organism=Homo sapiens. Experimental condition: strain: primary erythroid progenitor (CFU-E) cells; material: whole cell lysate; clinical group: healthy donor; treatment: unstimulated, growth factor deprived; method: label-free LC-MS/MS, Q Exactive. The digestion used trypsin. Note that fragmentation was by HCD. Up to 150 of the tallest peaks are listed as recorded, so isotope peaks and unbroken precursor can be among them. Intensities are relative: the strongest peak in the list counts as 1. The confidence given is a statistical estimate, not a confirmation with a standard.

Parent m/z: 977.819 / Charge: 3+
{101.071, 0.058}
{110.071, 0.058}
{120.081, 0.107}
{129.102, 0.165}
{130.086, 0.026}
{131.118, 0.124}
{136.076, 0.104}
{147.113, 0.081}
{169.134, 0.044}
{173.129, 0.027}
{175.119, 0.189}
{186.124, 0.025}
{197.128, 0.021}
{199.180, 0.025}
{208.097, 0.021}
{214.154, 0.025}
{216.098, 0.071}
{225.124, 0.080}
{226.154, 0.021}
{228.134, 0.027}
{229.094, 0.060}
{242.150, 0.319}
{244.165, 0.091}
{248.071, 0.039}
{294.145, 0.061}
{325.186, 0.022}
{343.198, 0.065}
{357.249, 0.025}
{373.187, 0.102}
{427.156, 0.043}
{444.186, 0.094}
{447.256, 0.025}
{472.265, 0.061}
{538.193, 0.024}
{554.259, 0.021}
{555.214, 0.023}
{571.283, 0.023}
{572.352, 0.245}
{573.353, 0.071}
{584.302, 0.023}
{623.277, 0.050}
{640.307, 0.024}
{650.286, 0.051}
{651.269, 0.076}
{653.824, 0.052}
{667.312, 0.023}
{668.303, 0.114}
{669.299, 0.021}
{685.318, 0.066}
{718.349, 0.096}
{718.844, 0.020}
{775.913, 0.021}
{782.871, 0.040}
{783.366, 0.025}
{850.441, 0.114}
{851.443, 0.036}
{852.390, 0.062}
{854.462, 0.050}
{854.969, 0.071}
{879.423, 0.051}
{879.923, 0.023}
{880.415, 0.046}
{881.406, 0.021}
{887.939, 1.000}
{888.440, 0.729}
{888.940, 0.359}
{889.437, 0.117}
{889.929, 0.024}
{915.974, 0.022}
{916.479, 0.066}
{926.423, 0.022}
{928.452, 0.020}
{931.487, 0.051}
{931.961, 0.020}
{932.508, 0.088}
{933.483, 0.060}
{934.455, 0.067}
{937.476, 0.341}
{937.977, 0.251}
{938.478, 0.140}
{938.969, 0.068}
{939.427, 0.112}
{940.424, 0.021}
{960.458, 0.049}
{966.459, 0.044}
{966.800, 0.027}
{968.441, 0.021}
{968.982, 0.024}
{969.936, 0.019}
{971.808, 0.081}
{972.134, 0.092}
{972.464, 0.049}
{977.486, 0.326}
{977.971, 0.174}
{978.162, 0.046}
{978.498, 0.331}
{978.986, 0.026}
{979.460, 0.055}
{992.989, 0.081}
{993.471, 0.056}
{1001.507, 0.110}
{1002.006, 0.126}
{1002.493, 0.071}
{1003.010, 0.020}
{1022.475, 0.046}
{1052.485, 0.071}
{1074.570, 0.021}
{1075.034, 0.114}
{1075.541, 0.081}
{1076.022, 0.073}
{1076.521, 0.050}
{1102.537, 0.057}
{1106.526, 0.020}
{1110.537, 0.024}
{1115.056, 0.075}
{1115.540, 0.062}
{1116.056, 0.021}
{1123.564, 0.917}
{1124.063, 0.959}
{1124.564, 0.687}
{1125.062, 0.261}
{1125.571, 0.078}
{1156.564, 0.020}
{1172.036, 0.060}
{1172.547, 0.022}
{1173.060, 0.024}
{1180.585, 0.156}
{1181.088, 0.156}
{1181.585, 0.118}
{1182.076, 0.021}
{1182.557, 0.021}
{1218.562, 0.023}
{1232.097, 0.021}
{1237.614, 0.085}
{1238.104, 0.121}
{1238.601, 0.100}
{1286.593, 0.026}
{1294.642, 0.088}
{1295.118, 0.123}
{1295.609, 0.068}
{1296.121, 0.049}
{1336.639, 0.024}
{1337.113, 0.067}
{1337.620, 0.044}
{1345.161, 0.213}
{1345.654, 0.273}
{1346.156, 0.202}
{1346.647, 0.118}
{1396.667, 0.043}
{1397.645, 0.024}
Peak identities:
101.071  Imm-Q
120.081  Imm-F
136.076  Imm-Y
169.134  VP-CO internal
175.119  y1
197.128  VP internal
214.154  a2
216.098  TN internal
225.124  b2-NH3
228.134  QV internal
229.094  NN internal
242.150  b2
325.186  b3-H2O
343.198  b3
373.187  PFQ internal
444.186  TNNN internal
554.259  b5-NH3
571.283  b5
572.352  y5
573.353  y5 isotope
653.824  y11++
667.312  b6-H2O
668.303  b6-NH3
718.349  y12++
782.871  y13++
850.441  y7
851.443  y7 isotope
879.423  y15-NH3++
879.923  y15-NH3++ isotope
887.939  y15++
888.440  y15++ isotope
888.940  y15++ 2nd isotope
889.437  y15++ 3rd isotope
937.476  y16++
937.977  y16++ isotope
938.478  y16++ 2nd isotope
971.808  precursor-NH3+++
977.486  precursor+++
992.989  y17-NH3++
1001.507  y17++
1002.006  y17++ isotope
1075.034  y18++
1075.541  y18++ isotope
1115.056  y19-NH3++
1123.564  y19++
1124.063  y19++ isotope
1124.564  y19++ 2nd isotope
1125.062  y19++ 3rd isotope
1156.564  b10
1180.585  y20++
1181.088  y20++ isotope
1181.585  y20++ 2nd isotope
1237.614  y21++
1336.639  y23-NH3++
1345.161  y23++
1345.654  y23++ isotope
1346.156  y23++ 2nd isotope
1346.647  y23++ 3rd isotope
Call: IQTNNNPFQVPIEEQRGDYDLNAVR at M+1
How sure: 0.90
Competing matches: none in contention
Chemical formula: C126H196N38O43; Protein's organism: Homo sapiens; Residues the ladder does not order: I1-Q2, P11-I12, Q15-D18, Y19-D20, L21-V24